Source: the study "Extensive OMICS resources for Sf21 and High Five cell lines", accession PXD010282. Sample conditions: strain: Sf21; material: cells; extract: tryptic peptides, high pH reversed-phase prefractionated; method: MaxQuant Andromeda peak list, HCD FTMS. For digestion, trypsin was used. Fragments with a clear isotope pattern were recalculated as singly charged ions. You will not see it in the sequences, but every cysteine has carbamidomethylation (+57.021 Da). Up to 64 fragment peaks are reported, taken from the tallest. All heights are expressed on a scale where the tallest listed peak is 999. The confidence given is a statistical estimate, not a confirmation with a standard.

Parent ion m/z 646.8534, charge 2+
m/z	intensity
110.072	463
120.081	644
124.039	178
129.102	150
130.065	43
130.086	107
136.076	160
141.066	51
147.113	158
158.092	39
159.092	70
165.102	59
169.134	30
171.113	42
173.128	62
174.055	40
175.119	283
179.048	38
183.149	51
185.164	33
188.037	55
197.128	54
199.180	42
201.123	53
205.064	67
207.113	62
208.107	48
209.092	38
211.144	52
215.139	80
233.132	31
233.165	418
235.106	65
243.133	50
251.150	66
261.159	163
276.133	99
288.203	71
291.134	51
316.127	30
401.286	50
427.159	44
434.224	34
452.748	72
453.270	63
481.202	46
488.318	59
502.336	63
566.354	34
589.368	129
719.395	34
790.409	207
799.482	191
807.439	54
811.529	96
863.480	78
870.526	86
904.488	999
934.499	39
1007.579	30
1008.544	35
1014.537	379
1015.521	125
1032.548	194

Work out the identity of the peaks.
y1 at 175.119, y2 at 288.203, y3 at 401.286, y4 at 502.336, y5 at 589.368, y6 at 807.439, y7 at 904.488, y7²⁺ at 452.748, y8 at 1032.548, b2 at 261.159, y1-NH3 at 158.092, y6-NH3 at 790.409, y8-H2O at 1014.537, y8-NH3 at 1015.521, a2 at 233.165, TL-H2O internal at 197.128, TL internal at 215.139, FQ internal at 276.133, PW[Dioxidation] internal at 316.127, F immonium at 120.081, W immonium at 159.092

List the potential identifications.
- LFQPW[Dioxidation]STLLR | 0.90

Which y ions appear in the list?
y1, y2, y3, y4, y5, y6, y7 and y8.

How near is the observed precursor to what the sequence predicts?
Since the calculated m/z is 646.8535, the error works out to -0.2 ppm.

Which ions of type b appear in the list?
b2.